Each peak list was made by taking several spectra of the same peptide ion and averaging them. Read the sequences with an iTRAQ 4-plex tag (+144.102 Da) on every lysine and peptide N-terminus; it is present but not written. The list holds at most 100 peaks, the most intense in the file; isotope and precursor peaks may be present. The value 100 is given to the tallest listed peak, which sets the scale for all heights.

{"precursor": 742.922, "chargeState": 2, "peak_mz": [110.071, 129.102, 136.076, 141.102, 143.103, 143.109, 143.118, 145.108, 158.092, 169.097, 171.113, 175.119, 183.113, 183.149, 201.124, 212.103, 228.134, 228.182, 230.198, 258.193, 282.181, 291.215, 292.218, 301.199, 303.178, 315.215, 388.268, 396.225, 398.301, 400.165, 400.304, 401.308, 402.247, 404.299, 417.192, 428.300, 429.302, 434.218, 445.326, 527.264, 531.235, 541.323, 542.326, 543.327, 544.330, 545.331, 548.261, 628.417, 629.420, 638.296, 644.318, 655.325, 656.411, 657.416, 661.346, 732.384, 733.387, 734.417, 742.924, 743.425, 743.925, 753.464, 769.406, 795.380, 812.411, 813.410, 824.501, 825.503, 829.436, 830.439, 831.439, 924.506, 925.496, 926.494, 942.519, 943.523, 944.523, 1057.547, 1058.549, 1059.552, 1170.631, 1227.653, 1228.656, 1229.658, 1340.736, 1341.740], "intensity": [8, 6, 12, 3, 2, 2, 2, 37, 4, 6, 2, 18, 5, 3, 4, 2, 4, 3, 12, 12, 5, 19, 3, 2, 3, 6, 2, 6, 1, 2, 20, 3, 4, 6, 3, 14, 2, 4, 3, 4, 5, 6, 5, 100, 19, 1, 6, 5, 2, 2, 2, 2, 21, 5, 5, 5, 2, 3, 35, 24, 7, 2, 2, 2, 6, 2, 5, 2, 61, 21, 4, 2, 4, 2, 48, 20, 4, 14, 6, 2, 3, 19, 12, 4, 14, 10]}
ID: IGLDLPALNMQR [almost certain, 99%]
Modified residues: only the fixed ones
Theoretical neutral mass: 1483.8303 Da
Matched intensity: 83%
Residues whose order the peaks leave open: none
Marked peaks: {"141.102": "internal-PA-CO", "143.118": "internal-GL-CO", "145.108": "intact tag", "158.092": "y1-NH3", "169.097": "internal-PA", "171.113": "internal-GL", "175.119": "y1", "228.134": "internal-LN", "230.198": "a1", "258.193": "b1", "282.181": "internal-LPA", "303.178": "y2", "315.215": "b2", "396.225": "internal-PALN", "400.304": "a3", "401.308": "a3 iso1", "417.192": "y3-NH3", "428.300": "b3", "429.302": "b3 iso1", "434.218": "y3", "527.264": "internal-PALNM", "531.235": "y4-NH3", "543.327": "b4", "544.330": "b4 iso1", "545.331": "b4 iso2", "548.261": "y4", "628.417": "a5", "629.420": "a5 iso1", "644.318": "y5-NH3", "655.325": "internal-PALNMQ", "656.411": "b5", "657.416": "b5 iso1", "661.346": "y5", "732.384": "y6", "733.387": "y6 iso1", "734.417": "precursor-NH3++", "742.924": "precursor++", "743.425": "precursor++ iso1", "743.925": "precursor++ iso2", "753.464": "b6", "812.411": "y7-NH3", "813.410": "y7-NH3 iso1", "824.501": "b7", "825.503": "b7 iso1", "829.436": "y7", "830.439": "y7 iso1", "831.439": "y7 iso2", "925.496": "y8-NH3", "926.494": "y8-NH3 iso1", "942.519": "y8", "943.523": "y8 iso1", "944.523": "y8 iso2", "1057.547": "y9", "1058.549": "y9 iso1", "1059.552": "y9 iso2", "1170.631": "y10", "1227.653": "y11", "1228.656": "y11 iso1", "1229.658": "y11 iso2"}

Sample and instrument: The sample comes from Plasmodium falciparum. Acquired with HCD fragmentation.